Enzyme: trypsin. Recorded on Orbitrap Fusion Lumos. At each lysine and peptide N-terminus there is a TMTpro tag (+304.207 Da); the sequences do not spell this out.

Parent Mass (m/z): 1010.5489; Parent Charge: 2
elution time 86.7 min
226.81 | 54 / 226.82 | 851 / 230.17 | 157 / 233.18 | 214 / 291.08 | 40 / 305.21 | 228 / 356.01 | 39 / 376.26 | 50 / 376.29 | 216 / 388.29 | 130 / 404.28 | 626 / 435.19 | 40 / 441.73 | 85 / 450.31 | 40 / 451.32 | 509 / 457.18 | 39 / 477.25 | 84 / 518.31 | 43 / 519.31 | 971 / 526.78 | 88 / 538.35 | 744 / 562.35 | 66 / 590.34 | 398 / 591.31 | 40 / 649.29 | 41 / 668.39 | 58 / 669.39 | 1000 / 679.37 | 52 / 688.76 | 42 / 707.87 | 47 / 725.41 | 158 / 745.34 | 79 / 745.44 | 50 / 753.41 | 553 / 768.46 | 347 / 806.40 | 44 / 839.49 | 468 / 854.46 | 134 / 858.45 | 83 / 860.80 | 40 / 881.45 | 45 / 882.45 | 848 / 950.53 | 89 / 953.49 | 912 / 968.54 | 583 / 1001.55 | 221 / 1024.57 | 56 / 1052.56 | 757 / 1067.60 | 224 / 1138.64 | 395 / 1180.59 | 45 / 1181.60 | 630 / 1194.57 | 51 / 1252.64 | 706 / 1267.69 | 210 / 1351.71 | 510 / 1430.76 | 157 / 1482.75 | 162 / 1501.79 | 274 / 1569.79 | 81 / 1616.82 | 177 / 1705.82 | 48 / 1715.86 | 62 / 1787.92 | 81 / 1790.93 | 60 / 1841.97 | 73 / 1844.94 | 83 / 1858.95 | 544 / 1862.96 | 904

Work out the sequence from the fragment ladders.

The precursor has m/z 1010.5489 and charge 2+, which gives a neutral mass of 2019.083 Da.

y-ion series, C-terminus onward, starting at 19.018 (water plus a proton):
y1 451.32: +432.30 = K(+304.21)
y2 538.35: +87.03 = S
y3 669.39: +131.04 = M
y4 768.46: +99.07 = V
y5 839.49: +71.03 = A
y6 968.54: +129.05 = E
y7 1067.60: +99.06 = V
y8 1138.64: +71.04 = A
y9 1267.69: +129.05 = E
y10 1430.76: +163.07 = Y
y11 1501.79: +71.03 = A
y12 1616.82: +115.03 = D
Step from the final y ion to the whole peptide (MH+): 403.27 = V with the terminal +304.21

b ladder as read from the N-terminus, with a proton (1.007) as the base:
b1 404.28: +403.27 = V with the terminal +304.21
b2 519.31: +115.03 = D
b3 590.34: +71.03 = A
b4 753.41: +163.07 = Y
b5 882.45: +129.04 = E
b6 953.49: +71.04 = A
b7 1052.56: +99.07 = V
b8 1181.60: +129.04 = E
b9 1252.64: +71.04 = A
b10 1351.71: +99.07 = V
b11 1482.75: +131.04 = M
b12 1569.79: +87.04 = S
Step from the last b ion to MH+ less water: 432.29 = K(+304.21)

The peptide that matches is VDAYEAVEAVMSK, with a calculated mass of 2019.084 Da.

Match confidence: very high
Fragment annotation:
669.39  y3
519.31  b2
953.49  b6
882.45  b5
1052.56  b7
538.35  y2
1252.64  b9
1181.60  b8
404.28  b1
968.54  y6
753.41  b4
1351.71  b10
451.32  y1
839.49  y5
590.34  b3
1138.64  y8
768.46  y4
1501.79  y11
305.21  intact tag
1067.60  y7
1001.55  precursor-H2O(2+)
376.29  a1
1267.69  y9
1616.82  y12
1482.75  b11
725.41  a4
1430.76  y10
854.46  a5
950.53  y6-H2O
1569.79  b12
562.35  a3
1024.57  a7
435.19  int AYEA